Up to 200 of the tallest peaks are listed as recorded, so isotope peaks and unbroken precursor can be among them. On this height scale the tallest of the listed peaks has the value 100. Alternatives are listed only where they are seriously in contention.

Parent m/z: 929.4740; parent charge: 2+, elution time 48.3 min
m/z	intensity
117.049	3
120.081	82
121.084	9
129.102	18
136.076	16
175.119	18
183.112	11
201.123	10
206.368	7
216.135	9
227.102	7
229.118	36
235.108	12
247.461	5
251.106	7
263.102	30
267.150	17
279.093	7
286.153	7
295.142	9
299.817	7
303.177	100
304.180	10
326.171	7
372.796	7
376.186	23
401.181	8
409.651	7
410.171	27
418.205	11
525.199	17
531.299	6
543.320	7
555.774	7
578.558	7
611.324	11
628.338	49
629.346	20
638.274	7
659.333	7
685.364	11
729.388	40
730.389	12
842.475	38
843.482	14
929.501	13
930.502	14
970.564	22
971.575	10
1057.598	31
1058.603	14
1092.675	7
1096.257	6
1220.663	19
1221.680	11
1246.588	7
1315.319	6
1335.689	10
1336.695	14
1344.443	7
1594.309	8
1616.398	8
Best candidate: IDFFDYSKLTPLDQR
Certainty: 99%
Monoisotopic mass: 1856.9309 Da | Share of listed intensity explained: 77% | Observed mass: 1856.933 Da | Order not fixed by the main ion series: I1-D2, P11-L12
Ion assignments: 303.177 -> y2, 120.081 -> immonium F, 628.338 -> y5, 729.388 -> y6, 842.475 -> y7, 229.118 -> b2, 1057.598 -> y9, 263.102 -> int DF, 410.171 -> int DFF, 376.186 -> b3, 970.564 -> y8, 629.346 -> y5 M+1, 1220.663 -> y10, 175.119 -> y1, 267.150 -> int FF-CO, 525.199 -> int DFFD, 136.076 -> immonium Y, 1336.695 -> y11 M+1, 1058.603 -> y9 M+1, 843.482 -> y7 M+1, 730.389 -> y6 M+1, 235.108 -> int DF-CO, 418.205 -> y3, 304.180 -> y2 M+1, 201.123 -> a2, 1335.689 -> y11, 971.575 -> y8 M+1, 121.084 -> immonium F M+1, 216.135 -> int SK, 295.142 -> int FF, 401.181 -> y3-NH3, 326.171 -> int PLD, 286.153 -> y2-NH3, 638.274 -> b5

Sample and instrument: Recorded for this sample: run type: standard. Fragmentation was done with HCD. These are synthetic peptides, not a digest.